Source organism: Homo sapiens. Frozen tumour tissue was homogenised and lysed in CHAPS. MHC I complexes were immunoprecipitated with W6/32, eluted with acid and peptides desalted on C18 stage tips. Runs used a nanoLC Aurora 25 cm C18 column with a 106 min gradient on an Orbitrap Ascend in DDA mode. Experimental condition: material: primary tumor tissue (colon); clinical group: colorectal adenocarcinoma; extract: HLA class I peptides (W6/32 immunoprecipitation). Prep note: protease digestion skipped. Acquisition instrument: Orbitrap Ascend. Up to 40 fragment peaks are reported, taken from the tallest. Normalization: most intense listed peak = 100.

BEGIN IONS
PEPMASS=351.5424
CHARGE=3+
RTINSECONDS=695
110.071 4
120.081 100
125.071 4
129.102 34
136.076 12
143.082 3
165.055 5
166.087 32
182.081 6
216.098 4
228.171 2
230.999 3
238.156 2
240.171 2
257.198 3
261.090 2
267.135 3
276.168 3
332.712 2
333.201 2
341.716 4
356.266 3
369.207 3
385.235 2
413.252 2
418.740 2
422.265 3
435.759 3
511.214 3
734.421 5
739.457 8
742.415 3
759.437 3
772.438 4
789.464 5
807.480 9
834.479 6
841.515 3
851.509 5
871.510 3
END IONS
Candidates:
1) KKVKSQSTF - confident, 98%
Monoisotopic mass: 1051.6026 Da; Bonds covered: 4 of 8; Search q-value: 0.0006; Taxon: Homo sapiens
Annotation:
  166.087 y1
  267.135 y2
  257.198 b2
  129.102 b2(2+)
  356.266 b3
  240.171 b2-17
  341.716 b6-17(2+)
  385.235 b7-17(2+)
  435.759 b8-17(2+)
  216.098 int. SQ
  228.171 int. KV
  120.081 imm(F)